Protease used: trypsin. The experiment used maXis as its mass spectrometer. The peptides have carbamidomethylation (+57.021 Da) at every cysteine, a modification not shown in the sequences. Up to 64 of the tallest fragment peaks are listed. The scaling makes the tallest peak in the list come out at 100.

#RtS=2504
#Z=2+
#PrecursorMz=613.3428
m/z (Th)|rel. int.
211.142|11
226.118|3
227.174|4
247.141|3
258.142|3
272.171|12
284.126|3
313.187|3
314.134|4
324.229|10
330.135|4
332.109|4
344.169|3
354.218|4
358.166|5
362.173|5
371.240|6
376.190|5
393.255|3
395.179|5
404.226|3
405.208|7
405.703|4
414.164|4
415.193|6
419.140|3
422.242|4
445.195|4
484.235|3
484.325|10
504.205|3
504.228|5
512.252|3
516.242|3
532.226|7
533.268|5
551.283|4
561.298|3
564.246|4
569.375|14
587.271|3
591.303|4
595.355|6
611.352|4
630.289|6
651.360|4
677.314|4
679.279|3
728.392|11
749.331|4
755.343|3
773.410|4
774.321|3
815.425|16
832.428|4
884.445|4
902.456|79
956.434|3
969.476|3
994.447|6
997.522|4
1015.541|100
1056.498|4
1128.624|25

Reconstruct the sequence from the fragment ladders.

The precursor appears at m/z 613.3428 with charge 2+; its neutral mass is 1224.671 Da.

y series, C-terminal end first, starting from the mass of water plus a proton (19.018):
y2 272.171: +253.153 = a gap, perhaps P + R
y3 371.240: +99.069 = V
y4 484.325: +113.085 = L/I
y6 728.392: +244.067 = a gap, perhaps D + E
y7 815.425: +87.033 = S
y8 902.456: +87.031 = S
y9 1015.541: +113.085 = L/I
y10 1128.624: +113.083 = L/I
Step from the final y ion to the whole peptide (MH+): 97.05 = P

Reading from the N-terminal end, the b series starts at a proton (1.007):
b2 211.142: +210.135 = a gap, perhaps L/I + P
b3 324.229: +113.087 = L/I

Sequence with mass gaps: PLLSS{244.067}LV{253.153}. I and L are not distinguished.

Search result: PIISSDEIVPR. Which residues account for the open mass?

244.067 = DE (calculated 244.070)
253.153 = PR (calculated 253.154)
Its calculated mass is 1224.671 Da, and the precursor gives 1224.671.

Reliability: 99%
Peak assignments: 211.14 (b2), 227.17 (internal II), 272.17 (y2), 324.23 (b3), 332.11 (internal SDE), 371.24 (y3), 419.14 (internal SSDE), 445.20 (internal SDEI), 484.33 (y4), 595.36 (y5-H2O), 728.39 (y6), 815.43 (y7), 884.45 (y8-H2O), 902.46 (y8), 997.52 (y9-H2O), 1015.54 (y9), 1128.62 (y10)